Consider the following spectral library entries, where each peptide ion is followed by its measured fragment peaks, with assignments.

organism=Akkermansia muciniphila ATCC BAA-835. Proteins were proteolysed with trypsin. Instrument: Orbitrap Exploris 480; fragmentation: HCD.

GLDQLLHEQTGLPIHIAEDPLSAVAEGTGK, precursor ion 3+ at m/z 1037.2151
110.071 64 imm. H
204.134 16 y2+
251.151 13 internal-LH
362.203 31 y4+
491.246 23 y5+
527.284 17 b5+
562.284 38 y6+
640.368 12 b6+
661.356 17 y7+
732.389 14 y8+
776.396 14
777.423 26 b7+
797.907 45 y16++
812.945 22
819.423 16 y9+
826.942 100 b15++
883.485 51 b16++
902.979 36 y18++
906.470 18 b8+
919.004 31 b17++
935.979 18
983.523 25 b18++
986.513 13
1029.558 97 y11+
1031.210 14 prec-H2O+++
1031.544 41 prec-NH3+++
1041.042 74 b19++
1144.586 28 y12+
1154.128 27
1167.107 16 y23++
1192.594 13 b11+
1235.633 34 y24++
1273.630 28 y13+
1275.175 16
1292.177 16 y25++
1305.678 64 b12+
1344.666 72 y14+
1371.696 35
1457.747 26 y15+
1515.818 29 b14+
Confidence: very high

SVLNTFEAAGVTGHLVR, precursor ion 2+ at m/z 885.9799
110.071 8 imm. H
129.102 16
159.113 27 a2+
175.119 16 y1+
187.108 41 b2+
216.098 15 internal-NT
226.155 9
228.134 16 internal-LN
244.093 9
274.188 7 y2+
300.192 15 b3+
311.172 8 internal-LNT-H2O
329.182 14 internal-LNT
387.270 9 y3+
414.237 8 b4+
480.221 9
497.272 12 b5-H2O+
506.297 9
515.283 14 b5+
581.359 17
620.326 13 y12-NH3++
644.340 8 b6-H2O+
682.406 43 y6+
736.388 11 y14++
757.369 11
781.470 17 y7+
783.921 7 y15-H2O++
784.417 10 y15-NH3++
792.928 13 y15++
838.490 100 y8+
867.434 14
876.971 12 prec-H2O++
877.465 15 prec-NH3++
909.527 84 y9+
980.564 97 y10+
1109.606 99 y11+
1256.675 76 y12+
1357.723 37 y13+
1454.728 7 y14-NH3+
1471.766 27 y14+
Confidence: very high